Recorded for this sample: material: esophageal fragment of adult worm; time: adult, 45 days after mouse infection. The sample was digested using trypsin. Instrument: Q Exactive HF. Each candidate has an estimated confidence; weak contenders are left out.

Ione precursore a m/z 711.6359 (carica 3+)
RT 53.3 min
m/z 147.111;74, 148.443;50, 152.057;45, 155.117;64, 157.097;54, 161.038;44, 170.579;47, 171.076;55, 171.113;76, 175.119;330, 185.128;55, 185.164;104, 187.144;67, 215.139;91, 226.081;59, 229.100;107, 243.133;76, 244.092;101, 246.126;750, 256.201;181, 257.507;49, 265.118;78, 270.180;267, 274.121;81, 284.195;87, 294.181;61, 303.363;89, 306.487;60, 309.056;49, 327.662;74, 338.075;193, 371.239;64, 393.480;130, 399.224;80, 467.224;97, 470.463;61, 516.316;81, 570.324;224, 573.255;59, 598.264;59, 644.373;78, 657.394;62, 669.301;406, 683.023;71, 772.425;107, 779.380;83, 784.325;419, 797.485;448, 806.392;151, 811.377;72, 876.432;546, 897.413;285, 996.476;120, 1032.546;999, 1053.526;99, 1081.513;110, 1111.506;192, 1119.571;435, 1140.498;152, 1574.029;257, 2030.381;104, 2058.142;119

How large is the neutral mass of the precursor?
2131.886 Da = 3 × (m/z − 1.00728).

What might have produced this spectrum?
C[+57.0215]LDDDQM[+15.9949]KDVIDAMYER (confident, 99%)

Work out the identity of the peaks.
175.12 [y1+], 246.13 [a2+], 274.12 [b2+], 399.22 [internal VIDA], 467.22 [y3+], 598.26 [y4+], 669.30 [y5+], 784.33 [y6+], 897.41 [y7+], 996.48 [y8+], 1111.51 [y9+]

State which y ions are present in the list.
y1, y3, y4, y5, y6, y7, y8 and y9.